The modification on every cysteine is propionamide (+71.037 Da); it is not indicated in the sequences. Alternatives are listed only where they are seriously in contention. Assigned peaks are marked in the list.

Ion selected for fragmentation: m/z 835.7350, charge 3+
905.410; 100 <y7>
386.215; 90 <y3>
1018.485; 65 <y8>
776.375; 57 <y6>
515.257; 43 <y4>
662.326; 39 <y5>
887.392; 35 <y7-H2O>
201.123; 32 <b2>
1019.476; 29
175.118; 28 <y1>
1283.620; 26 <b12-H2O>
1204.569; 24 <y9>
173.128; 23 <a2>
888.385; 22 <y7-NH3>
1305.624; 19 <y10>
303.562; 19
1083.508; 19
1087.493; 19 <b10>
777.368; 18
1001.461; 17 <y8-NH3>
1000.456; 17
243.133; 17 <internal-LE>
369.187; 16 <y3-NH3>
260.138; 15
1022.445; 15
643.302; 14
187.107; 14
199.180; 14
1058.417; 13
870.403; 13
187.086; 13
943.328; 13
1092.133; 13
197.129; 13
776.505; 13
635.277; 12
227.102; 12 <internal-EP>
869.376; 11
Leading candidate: ISPATMLEDEITWLENFEPNR (prob. 0.99)
Monoisotopic mass: 2504.1893 Da | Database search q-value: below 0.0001 | Protein: Ubiquitin carboxyl-terminal hydrolase 24 (USP24, E1BND0) | Residues: 1529-1549 | Precursor neutral mass: 2504.183 Da

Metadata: The sample originates from Bos taurus. Experimental condition: strain: German Holstein; material: kidney cortex and medulla; medium: total mixed ration, 15% crude protein. Digested with trypsin. These spectra were measured on Q Exactive HF.